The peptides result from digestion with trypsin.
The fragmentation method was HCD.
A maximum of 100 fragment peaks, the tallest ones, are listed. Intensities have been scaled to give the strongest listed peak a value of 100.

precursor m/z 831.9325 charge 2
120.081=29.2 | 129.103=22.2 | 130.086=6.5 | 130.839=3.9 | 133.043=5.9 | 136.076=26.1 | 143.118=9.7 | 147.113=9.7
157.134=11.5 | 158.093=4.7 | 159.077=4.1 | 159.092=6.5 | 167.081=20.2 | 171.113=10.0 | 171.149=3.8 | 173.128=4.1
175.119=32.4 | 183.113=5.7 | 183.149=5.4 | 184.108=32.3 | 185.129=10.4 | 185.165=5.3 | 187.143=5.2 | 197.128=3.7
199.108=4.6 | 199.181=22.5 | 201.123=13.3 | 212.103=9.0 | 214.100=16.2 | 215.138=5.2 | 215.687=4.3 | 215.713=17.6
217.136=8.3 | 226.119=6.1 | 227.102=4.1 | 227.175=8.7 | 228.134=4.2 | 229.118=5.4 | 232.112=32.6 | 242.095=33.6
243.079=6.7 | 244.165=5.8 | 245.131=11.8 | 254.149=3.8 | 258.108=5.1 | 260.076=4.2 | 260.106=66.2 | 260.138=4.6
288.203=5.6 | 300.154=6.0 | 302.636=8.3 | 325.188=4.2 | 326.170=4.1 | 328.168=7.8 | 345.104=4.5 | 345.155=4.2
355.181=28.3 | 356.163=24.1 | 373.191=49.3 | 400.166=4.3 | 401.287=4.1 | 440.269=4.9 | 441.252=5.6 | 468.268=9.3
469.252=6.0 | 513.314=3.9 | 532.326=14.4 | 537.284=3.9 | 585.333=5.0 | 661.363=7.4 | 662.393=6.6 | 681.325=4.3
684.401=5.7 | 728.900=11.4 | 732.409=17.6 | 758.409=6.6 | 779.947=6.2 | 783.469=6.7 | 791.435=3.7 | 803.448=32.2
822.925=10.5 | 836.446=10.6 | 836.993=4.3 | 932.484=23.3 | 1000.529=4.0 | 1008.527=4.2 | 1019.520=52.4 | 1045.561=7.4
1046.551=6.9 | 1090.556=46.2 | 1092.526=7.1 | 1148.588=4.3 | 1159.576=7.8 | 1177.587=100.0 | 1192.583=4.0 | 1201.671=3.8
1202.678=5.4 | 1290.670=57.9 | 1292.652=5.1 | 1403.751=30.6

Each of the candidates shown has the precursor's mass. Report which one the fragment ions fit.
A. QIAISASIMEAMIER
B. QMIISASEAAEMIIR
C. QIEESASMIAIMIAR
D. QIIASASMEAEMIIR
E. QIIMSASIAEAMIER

Option B. Looking at matched b and y ions, we get 1 for A, 14 for B, 2 for C, 6 for D and 5 for E.

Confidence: 0.99
Interpreted peaks:
158.093,y1-NH3
159.077,int SA
173.128,int IS-CO
175.119,y1
183.113,int IS-H2O
199.181,int II-CO
201.123,int IS
217.136,int MI-CO
227.175,int II
232.112,a2
242.095,b2-H2O
243.079,b2-NH3
245.131,int MI
260.106,b2
288.203,y2
355.181,b3-H2O
356.163,b3-NH3
373.191,b3
401.287,y3
468.268,b4-H2O
469.252,b4-NH3
532.326,y4
732.409,y6
803.448,y7
822.925,precursor-H2O^2+
932.484,y8
1019.520,y9
1090.556,y10
1159.576,y11-H2O
1177.587,y11
1290.670,y12
1403.751,y13